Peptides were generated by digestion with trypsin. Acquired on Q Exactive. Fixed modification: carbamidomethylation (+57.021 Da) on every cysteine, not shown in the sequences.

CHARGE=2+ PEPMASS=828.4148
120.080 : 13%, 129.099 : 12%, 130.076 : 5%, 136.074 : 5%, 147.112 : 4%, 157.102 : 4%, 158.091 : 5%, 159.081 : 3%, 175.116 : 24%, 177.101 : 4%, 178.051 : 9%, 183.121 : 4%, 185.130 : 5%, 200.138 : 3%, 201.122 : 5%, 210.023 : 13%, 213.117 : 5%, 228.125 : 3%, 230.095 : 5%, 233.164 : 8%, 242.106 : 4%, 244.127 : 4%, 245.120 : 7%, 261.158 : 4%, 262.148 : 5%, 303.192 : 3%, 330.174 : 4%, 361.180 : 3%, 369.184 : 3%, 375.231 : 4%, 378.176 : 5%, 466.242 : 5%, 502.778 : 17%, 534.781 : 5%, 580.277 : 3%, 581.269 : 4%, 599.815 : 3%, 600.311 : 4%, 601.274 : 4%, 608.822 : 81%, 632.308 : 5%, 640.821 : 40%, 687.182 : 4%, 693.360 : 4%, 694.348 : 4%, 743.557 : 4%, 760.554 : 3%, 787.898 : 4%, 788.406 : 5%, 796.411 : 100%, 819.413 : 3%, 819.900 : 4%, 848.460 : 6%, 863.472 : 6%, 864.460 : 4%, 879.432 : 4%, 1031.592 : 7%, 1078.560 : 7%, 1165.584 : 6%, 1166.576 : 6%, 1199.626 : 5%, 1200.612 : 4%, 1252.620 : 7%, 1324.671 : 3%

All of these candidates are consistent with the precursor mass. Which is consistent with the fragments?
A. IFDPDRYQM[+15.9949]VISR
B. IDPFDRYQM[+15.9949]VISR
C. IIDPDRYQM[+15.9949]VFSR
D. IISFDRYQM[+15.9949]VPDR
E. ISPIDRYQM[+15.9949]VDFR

IFDPDRYQM[+15.9949]VISR, option A. Match counts for b and y ions: 6 for A, 4 for B, 2 for C, 1 for D and 2 for E.

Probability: 99%
Peak labels:
imm(F) 120.080
imm(Y) 136.074
y(1)-NH3 158.091
y(1) 175.116
a(2) 233.164
y(2)-NH3 245.120
b(2) 261.158
y(2) 262.148
PDR internal 369.184
y(3) 375.231
y(8)-CH4SO²⁺ 502.778
y(8)²⁺ 534.781
y(10)-CH4SO²⁺ 608.822
y(10)-NH3²⁺ 632.308
y(10)²⁺ 640.821
precursor-CH4SO²⁺ 796.411
precursor-H2O²⁺ 819.413
precursor-NH3²⁺ 819.900
y(7)-CH4SO 848.460
y(9)-H2O 1165.584